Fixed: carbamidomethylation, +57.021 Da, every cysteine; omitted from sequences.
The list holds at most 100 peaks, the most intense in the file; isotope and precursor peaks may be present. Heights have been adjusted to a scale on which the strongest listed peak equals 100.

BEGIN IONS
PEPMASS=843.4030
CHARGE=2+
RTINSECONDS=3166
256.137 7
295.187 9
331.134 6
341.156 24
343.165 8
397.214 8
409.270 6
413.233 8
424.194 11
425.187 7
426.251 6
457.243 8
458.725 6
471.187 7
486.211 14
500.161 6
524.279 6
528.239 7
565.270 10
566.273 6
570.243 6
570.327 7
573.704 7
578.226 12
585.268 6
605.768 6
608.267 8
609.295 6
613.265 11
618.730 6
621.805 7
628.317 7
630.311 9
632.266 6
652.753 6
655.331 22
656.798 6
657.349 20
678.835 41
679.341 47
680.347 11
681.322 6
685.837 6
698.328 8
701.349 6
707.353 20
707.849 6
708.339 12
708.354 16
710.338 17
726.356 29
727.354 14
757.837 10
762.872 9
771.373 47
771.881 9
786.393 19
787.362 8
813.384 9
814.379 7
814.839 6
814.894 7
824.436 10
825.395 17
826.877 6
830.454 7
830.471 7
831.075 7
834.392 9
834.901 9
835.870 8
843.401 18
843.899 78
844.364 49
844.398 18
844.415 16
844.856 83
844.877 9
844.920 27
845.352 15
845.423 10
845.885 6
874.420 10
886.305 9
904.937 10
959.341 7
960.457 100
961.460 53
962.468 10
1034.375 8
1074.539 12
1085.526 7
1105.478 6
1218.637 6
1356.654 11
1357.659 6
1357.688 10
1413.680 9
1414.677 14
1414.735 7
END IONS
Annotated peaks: 457.243 is y3+; 570.327 is y4+; 657.349 is y5+; 786.393 is y6+; 960.457 is y8+; 630.311 is y10++; 1356.654 is y11+; 678.835 is y11++; 1413.680 is y12+; 707.353 is y12++; 771.373 is y13++; 814.894 is y14++; 613.265 is b6+; 726.356 is b7+; 813.384 is b8+; 621.805 is y10-NH3++; 762.872 is y13-NH3++; 708.339 is b7-H2O+; 585.268 is a6+; 834.392 is prec-H2O++; 843.401 is prec++; 341.156 is internal-GPW; 679.341 is y11++ M+1; 707.849 is y12++ M+1; 727.354 is b7+ M+1; 771.881 is y13++ M+1; 834.901 is prec-H2O++ M+1; 961.460 is y8+ M+1; 962.468 is y8+ M+2; 1357.659 is y11+ M+1; 1414.677 is y12+ M+1
Candidate: GSQGPWISSESLYFK
Match confidence: 99%
Other candidates: none found
Formula: C78H112N18O24 | Calculated monoisotopic mass: 1684.8097 Da | Bonds covered: 12 of 14 | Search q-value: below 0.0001 | Measured neutral mass: 1684.791 Da | Order taken from the database: Y13-K15

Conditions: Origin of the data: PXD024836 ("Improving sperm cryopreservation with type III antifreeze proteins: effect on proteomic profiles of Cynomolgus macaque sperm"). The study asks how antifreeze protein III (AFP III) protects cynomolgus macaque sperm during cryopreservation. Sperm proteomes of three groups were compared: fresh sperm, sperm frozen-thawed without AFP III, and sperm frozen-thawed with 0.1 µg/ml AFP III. Conditions of this sample: organism: Macaca fascicularis; material: sperm. The digesting enzyme was trypsin. Data were collected on timsTOF Pro.